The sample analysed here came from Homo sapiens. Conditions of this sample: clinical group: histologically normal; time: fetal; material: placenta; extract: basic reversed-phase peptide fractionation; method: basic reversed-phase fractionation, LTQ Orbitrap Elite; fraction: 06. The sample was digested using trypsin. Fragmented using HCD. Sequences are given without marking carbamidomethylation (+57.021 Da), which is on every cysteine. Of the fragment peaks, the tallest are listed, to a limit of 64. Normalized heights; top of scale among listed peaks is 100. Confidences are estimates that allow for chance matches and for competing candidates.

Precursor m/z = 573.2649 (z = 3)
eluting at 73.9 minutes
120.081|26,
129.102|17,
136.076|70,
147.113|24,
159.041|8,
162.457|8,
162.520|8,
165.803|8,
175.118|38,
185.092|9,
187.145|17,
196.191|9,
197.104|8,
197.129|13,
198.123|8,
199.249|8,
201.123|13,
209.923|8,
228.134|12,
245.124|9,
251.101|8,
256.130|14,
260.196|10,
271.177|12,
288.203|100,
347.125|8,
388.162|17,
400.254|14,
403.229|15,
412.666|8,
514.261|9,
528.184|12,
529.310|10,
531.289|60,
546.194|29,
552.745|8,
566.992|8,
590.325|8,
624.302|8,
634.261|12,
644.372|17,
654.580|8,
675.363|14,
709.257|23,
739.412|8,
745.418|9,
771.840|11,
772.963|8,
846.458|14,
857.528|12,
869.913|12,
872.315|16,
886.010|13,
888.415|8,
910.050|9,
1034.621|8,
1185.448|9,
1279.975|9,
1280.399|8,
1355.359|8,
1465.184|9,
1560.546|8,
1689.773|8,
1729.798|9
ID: [+43.0058]-DYSHYYTTIQDLR
Probability correct: 99%
PTMs: carbamylation on the N-terminus
Molecular formula: C76H108N20O26
Error: -0.9 ppm
Intensity explained: 48%
Bonds covered: 10 of 12
Taxon: Homo sapiens
Residues whose order the peaks leave open: Y2-H4
Annotation: immonium Y = 136.076, b1 = 159.041, y1 = 175.118, int. YS = 251.101, y2-NH3 = 271.177, y2 = 288.203, int. YSH = 388.162, y3 = 403.229, y4-NH3 = 514.261, b4-H2O = 528.184, y4 = 531.289, b4 = 546.194, y5 = 644.372, b5 = 709.257, y6 = 745.418, y7 = 846.458, b6 = 872.315